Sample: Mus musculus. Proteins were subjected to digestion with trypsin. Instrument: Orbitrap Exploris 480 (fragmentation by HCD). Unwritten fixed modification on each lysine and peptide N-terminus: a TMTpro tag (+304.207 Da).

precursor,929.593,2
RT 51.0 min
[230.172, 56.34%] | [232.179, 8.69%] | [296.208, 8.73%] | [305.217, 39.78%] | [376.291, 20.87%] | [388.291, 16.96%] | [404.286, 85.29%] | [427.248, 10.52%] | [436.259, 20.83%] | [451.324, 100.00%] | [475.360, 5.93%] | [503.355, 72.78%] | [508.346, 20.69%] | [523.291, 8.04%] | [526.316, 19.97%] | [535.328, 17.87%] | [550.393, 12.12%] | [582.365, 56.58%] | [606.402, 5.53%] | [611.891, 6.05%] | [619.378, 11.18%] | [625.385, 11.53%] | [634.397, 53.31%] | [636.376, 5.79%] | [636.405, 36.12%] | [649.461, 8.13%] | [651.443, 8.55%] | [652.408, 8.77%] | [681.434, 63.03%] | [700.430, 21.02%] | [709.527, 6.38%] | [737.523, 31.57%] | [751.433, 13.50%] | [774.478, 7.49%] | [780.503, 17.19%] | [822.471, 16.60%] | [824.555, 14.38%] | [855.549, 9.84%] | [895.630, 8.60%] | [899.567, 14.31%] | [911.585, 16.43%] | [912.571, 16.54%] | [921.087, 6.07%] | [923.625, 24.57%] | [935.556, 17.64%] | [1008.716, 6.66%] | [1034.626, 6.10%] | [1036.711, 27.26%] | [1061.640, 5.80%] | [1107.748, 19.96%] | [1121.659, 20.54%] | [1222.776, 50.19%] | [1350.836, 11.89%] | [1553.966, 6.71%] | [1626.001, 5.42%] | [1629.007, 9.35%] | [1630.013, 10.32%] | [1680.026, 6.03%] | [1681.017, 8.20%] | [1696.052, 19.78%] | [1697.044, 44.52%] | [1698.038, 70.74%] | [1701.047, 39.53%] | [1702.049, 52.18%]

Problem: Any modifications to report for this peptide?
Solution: Nope.

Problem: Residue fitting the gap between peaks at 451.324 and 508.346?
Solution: Gap of 57.022 observed, consistent with residue mass 57.021 for glycine (G).

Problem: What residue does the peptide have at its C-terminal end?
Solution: Lysine, written K.

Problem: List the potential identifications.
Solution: KSVLADQGK
Confidence: firm, 99%
Competing matches: -

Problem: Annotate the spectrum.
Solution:
- 305.217: whole tag
- 451.324: y1
- 508.346: y2
- 611.891: b6^2
- 619.378: y3-NH3
- 636.405: y3
- 709.527: a1
- 737.523: b1
- 751.433: y4
- 822.471: y5
- 824.555: b2
- 895.630: a3
- 923.625: b3
- 935.556: y6
- 1008.716: a4
- 1034.626: y7
- 1036.711: b4
- 1107.748: b5
- 1121.659: y8
- 1222.776: b6
- 1350.836: b7

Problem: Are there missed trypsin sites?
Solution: The enzyme failed to cut after K1, giving a count of 1.